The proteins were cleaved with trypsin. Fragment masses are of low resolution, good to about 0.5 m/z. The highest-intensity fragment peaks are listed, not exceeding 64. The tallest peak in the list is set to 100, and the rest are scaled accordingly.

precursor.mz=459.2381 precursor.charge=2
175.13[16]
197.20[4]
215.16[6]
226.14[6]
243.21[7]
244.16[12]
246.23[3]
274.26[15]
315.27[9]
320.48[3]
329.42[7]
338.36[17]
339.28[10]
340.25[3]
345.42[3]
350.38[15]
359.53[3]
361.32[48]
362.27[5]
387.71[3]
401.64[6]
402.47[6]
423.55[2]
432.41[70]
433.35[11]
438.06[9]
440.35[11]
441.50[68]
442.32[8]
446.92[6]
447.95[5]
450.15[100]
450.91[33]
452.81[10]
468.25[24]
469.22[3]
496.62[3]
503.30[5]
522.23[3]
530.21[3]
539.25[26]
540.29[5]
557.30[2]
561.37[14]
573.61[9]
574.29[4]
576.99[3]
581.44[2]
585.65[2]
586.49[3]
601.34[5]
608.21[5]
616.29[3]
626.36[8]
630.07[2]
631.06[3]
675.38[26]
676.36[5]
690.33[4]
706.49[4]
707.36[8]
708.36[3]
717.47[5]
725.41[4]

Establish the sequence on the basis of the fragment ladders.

A neutral mass of 916.462 Da follows from the precursor at m/z 459.2381 with charge 2+.

y ladder, read from the C-terminal end, beginning with water plus a proton (19.018):
y1 175.13: +156.11 = R
y2 274.26: +99.13 = V
y3 361.32: +87.06 = S
y4 432.41: +71.09 = A
y5 561.37: +128.96 = E
y6 675.38: +114.01 = N
Subtracting the last y ion from MH+: 242.09 = maybe E + L/I, or K/Q + N; order not shown

Start at 1.007 (a proton) and follow the b series from the N-terminus:
b2 243.21: +242.20 = maybe E + L/I, or K/Q + N; order not shown
b(n) 557.30: +314.09 = maybe K/Q + W; order not shown
Spacing between the final b ion and MH+ minus water: 342.16 = maybe R + W; order not shown

What the steps support is [gap 242.20]NEASVR; they leave the rest open.

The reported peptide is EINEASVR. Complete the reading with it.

- EI: calculated 242.127, observed 242.20
Calculated mass 916.461 Da; observed 916.462 Da.

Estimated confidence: 99%
Fragment assignments: 175.13: y1, 215.16: a2, 243.21: b2, 274.26: y2, 338.36: y6(2+), 361.32: y3, 362.27: y3 M+1, 432.41: y4, 433.35: y4 M+1, 450.15: prec-H2O(2+), 468.25: b4-H2O, 539.25: b5-H2O, 557.30: b5, 561.37: y5, 626.36: b6-H2O, 675.38: y6, 676.36: y6 M+1, 725.41: b7-H2O